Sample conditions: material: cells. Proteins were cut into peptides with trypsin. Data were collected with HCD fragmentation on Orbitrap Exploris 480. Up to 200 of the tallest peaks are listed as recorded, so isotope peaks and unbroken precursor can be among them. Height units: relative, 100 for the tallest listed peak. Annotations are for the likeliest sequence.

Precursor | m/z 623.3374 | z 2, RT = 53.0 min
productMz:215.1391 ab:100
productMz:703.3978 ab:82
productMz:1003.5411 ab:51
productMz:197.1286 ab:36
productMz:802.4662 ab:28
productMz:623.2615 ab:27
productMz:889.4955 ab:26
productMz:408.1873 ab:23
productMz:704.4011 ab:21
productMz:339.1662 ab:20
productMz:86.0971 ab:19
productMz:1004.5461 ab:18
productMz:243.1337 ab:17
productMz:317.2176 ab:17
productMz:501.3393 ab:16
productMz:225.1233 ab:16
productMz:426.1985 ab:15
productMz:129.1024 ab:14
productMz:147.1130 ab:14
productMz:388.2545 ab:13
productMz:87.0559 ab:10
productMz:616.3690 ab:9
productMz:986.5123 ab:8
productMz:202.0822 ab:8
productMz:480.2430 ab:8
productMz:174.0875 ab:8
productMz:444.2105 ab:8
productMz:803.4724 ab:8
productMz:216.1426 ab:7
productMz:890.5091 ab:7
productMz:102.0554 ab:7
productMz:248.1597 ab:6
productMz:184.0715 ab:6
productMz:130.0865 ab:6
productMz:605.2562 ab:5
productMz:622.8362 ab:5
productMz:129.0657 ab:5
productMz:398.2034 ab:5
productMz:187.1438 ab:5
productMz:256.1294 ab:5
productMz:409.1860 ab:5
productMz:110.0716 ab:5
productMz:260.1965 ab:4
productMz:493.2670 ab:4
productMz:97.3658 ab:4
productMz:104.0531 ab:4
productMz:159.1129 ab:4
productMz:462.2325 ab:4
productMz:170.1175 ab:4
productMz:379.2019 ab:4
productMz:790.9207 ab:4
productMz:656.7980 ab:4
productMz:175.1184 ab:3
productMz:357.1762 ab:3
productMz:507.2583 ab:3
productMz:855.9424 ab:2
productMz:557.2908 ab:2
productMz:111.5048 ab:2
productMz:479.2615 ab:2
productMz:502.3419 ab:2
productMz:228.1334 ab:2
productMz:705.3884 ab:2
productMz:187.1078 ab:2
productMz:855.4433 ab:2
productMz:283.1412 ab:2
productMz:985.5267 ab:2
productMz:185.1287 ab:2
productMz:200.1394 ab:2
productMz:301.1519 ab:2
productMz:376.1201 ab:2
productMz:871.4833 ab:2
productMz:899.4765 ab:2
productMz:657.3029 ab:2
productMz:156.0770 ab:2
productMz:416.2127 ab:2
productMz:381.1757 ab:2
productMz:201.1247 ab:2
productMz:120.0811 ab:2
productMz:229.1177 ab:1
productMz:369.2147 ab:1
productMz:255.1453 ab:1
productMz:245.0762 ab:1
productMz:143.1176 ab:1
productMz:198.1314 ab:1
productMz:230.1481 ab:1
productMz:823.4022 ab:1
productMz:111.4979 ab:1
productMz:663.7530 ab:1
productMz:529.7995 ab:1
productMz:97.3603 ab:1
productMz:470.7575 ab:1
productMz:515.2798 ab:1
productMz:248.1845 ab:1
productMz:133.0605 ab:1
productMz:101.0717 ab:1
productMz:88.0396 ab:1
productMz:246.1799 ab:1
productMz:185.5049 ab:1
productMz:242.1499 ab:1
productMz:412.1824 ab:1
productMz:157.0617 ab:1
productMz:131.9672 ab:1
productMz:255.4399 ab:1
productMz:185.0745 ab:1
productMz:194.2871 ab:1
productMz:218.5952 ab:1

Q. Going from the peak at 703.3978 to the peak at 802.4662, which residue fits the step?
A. The separation is 99.0684, consistent with valine (V) at residue mass 99.0684.

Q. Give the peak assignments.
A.
147.1130: y1 +K
260.1965: y2 +L
317.2176: y3 +G
388.2545: y4 +A
501.3393: y5 +L
616.3690: y6 +D
703.3978: y7 +S
802.4662: y8 +V
889.4955: y9 +S
1003.5411: y10 +N
243.1337: b2 +EI
357.1762: b3 +N
444.2105: b4 +S
129.1024: y1-H2O
130.0865: y1-NH3
871.4833: y9-H2O
985.5267: y10-H2O
986.5123: y10-NH3
493.2670: y10-H2O^2
225.1233: b2-H2O
339.1662: b3-H2O
426.1985: b4-H2O
102.0554: a1
215.1391: a2
416.2127: a4
101.0717: AG-CO internal
129.0657: AG internal
159.1129: SV-CO internal
174.0875: NS-CO internal
184.0715: NS-H2O internal
185.1287: LA internal
187.1078: SV internal
200.1394: IN-CO internal
201.1247: DL-CO internal
202.0822: NS internal
228.1334: IN internal
229.1177: DL internal
242.1499: LAG internal
283.1412: NSV-H2O internal
301.1519: NSV internal
86.0971: Imm-L/I
87.0559: Imm-N
88.0396: Imm-D
185.0745: NS-H2O internal iso1
216.1426: a2 iso1
502.3419: y5 iso1
704.4011: y7 iso1
803.4724: y8 iso1
1004.5461: y10 iso1

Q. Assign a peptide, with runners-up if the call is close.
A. EINSVSDLAGLK [99%]

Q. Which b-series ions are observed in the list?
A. b2, b3 and b4.

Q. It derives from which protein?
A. TRAP dicarboxylate transporter-DctP subunit (Pden_0193, A1AYG5), residues 163 to 174.

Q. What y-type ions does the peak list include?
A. y1, y2, y3, y4, y5, y6, y7, y8, y9 and y10.